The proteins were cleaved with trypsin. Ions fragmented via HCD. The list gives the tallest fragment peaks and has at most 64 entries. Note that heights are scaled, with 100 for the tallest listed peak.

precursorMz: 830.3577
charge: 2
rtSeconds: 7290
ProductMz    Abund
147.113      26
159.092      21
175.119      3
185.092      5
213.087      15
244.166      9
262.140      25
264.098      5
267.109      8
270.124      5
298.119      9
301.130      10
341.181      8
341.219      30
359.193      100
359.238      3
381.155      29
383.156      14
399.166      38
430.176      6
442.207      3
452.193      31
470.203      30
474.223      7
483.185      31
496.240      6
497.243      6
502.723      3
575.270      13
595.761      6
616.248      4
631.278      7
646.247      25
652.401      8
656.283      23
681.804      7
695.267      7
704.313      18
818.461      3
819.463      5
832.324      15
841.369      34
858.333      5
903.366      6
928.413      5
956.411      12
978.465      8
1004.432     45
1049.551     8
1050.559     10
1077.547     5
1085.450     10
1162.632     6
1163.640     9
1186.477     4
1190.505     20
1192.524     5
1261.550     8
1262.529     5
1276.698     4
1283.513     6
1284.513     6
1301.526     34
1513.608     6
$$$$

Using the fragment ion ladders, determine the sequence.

The precursor, m/z 830.3577 with charge state 2+, has neutral mass 1658.701 Da.

With water plus a proton (19.018) as the starting point, the y ladder from the C-terminus reads:
y1 147.113: +128.095 = K
y2 262.140: +115.027 = D
y3 359.193: +97.053 = P
y4 474.223: +115.030 = D
y5 575.270: +101.047 = T
y6 704.313: +129.043 = E
y7 841.369: +137.056 = H
y8 1004.432: +163.063 = Y
y9 1190.505: +186.073 = W
y10 1261.550: +71.045 = A
Mass difference, last y ion to MH+: 398.16 = a gap that this step does not resolve

b fragments, read from the N-terminus, starting with one proton (1.007):
b? 298.119: +297.112 = a gap that this step does not resolve
b? 399.166: +101.047 = T
b? 470.203: +71.037 = A
b? 656.283: +186.080 = W
b? 956.411: +300.128 = a gap that fits H + Y, or N + W (order open)
b? 1085.450: +129.039 = E
b? 1301.526: +216.076 = a gap that fits D + T, or E + S (order open)
b? 1513.608: +212.082 = a gap that fits D + P (order open)
MH+ less water exceeds the last b ion by 128.09, corresponding to K

Reading, N- to C-terminus: <297.112>TAWYHETDPDK (unresolved stretches are given as masses).

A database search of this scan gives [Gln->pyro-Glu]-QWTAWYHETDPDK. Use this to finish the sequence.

297.112 = [Gln->pyro-Glu]-QW (calculated 297.111)
Its calculated mass is 1658.700 Da, and the precursor gives 1658.701.

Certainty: confident
Fragment ions: 147.113 y1+ | 159.092 W immonium | 185.092 int DP-CO | 213.087 int DP | 262.140 y2+ | 267.109 int HE | 270.124 a2+ | 298.119 b2+ | 301.130 int YH | 341.181 y3-H2O+ | 359.193 y3+ | 381.155 b3-H2O+ | 399.166 b3+ | 430.176 int YHE | 442.207 a4+ | 452.193 b4-H2O+ | 470.203 b4+ | 474.223 y4+ | 483.185 int HETD | 502.723 y8++ | 575.270 y5+ | 595.761 y9++ | 616.248 int WYHE | 631.278 y10++ | 656.283 b5+ | 681.804 y11++ | 704.313 y6+ | 841.369 y7+ | 928.413 a7+ | 956.411 b7+ | 1004.432 y8+ | 1085.450 b8+ | 1190.505 y9+ | 1261.550 y10+ | 1283.513 b10-H2O+ | 1284.513 b10-H2O+ M+1 | 1301.526 b10+ | 1513.608 b12+